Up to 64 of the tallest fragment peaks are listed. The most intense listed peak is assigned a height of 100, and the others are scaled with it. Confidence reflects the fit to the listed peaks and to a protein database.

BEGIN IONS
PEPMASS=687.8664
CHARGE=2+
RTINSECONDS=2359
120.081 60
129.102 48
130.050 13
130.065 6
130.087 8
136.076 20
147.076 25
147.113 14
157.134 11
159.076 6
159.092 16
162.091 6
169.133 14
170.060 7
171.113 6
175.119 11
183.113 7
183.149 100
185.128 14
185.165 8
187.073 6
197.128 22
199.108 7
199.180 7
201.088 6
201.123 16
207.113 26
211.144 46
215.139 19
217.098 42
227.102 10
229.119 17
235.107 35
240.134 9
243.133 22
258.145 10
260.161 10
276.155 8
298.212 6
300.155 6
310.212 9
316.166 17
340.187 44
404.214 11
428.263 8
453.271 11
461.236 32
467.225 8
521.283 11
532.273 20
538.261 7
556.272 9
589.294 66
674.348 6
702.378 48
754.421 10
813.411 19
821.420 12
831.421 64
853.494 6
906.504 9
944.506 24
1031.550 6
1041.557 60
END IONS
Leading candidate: FSVPIELGAGGAEK
Confidence: secure, 99%
Elemental formula: C62H99N15O20
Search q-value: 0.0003
Precursor neutral mass: 1373.718 Da
Specificity: one end was not made by the enzyme
Stretches of unproven order: F1-S2, G11-A12
Marked peaks: y1 (147.11), y2 (276.16), y4 (404.21), y5 (461.24), y6 (532.27), y7 (589.29), y8 (702.38), y9 (831.42), y10 (944.51), y11 (1041.56), y11(2+) (521.28), b2 (235.11), y1-H2O (129.10), y1-NH3 (130.09), y2-H2O (258.15), y9-H2O (813.41), b2-H2O (217.10), b3-H2O (316.17), a2 (207.11), internal VP-CO (169.13), internal LG (171.11), internal PI-CO (183.15), internal VP (197.13), internal AE (201.09), internal PI (211.14), internal IE-CO (215.14), internal IE (243.13), internal ELG (300.16), internal VPI (310.21), internal PIE (340.19), internal PIEL (453.27), immonium F (120.08)

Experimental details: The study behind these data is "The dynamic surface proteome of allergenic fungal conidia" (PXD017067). Recorded for this sample: organism: Alternaria alternata; material: resting conidia. Cleavage enzyme: trypsin. Acquisition instrument: Q Exactive.